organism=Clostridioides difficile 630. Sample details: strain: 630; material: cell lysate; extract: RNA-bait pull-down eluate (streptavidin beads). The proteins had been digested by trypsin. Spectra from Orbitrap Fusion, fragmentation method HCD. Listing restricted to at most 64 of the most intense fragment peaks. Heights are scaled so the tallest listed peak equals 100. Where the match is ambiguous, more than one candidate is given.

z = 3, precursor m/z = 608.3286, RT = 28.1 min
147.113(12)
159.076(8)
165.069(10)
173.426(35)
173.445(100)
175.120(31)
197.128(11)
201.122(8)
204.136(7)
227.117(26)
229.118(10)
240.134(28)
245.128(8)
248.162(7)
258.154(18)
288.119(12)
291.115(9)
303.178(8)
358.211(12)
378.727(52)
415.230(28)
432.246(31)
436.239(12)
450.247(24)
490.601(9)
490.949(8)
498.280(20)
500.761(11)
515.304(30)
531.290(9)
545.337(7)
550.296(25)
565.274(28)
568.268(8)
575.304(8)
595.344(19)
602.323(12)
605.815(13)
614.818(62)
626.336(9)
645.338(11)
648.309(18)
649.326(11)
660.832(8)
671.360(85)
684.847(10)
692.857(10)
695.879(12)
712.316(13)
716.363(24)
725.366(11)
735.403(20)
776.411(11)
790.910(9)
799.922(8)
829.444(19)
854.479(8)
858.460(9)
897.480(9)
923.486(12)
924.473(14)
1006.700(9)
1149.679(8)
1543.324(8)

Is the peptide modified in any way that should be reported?
Yes, the peptide has cyclisation to pyroglutamate on the N-terminus.

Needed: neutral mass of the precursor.
Using (m/z − 1.00728) × 3, the mass is 1821.964 Da.

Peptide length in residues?
Residues: 15.

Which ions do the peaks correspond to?
175.120 (y1+), 197.128 (a2+), 258.154 (y4++), 378.727 (y6++), 436.239 (y7++), 498.280 (y4-NH3+), 500.761 (y8++), 515.304 (y4+), 550.296 (y9++), 595.344 (b5+), 602.323 (precursor-H2O+++), 605.815 (y10-H2O++), 614.818 (y10++), 626.336 (y5-NH3+), 671.360 (y11++), 735.403 (y12++), 790.910 (y13-H2O++), 799.922 (y13++)

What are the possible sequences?
(pyro)-QLEKLEVEDIQPSRR
P(correct): 99%

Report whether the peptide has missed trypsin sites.
2, after K4 and R14.

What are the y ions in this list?
y1, y4, y6, y7, y8, y9, y10, y11, y12 and y13.